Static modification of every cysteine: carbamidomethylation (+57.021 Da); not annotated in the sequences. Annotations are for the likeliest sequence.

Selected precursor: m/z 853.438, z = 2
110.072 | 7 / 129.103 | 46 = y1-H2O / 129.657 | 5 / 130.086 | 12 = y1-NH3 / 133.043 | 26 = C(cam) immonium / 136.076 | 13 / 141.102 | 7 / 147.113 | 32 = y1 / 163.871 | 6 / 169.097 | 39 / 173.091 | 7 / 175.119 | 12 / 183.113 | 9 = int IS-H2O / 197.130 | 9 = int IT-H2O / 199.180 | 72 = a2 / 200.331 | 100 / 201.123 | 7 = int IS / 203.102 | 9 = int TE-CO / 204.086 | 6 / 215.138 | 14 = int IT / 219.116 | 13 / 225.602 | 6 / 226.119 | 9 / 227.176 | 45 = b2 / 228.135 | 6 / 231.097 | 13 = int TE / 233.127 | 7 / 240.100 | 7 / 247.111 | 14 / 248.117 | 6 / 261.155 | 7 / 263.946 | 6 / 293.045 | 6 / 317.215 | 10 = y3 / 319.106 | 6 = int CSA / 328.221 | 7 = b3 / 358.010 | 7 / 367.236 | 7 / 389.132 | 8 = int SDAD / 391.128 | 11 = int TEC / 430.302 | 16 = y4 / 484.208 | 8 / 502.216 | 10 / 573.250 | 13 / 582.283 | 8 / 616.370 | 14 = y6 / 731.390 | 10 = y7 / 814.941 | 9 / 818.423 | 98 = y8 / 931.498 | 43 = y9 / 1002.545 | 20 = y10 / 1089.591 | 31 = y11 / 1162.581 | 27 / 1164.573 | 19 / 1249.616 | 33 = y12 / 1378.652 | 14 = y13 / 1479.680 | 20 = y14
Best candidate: LITECSAISDADLAVK 99%
Matched intensity: 62%; Measured neutral mass: 1704.861 Da

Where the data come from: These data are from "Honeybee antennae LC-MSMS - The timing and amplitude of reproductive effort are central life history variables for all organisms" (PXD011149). Source species: Apis mellifera. The study asks why honey bees selected for royal jelly production raise far more queens, focusing on sensory differences in nurse bees. Antennal proteomes of nurse bees from unselected Italian bees and royal jelly bees (3 colonies each) were compared by label-free quantification. The digest was prepared with trypsin. Instrument = Q Exactive.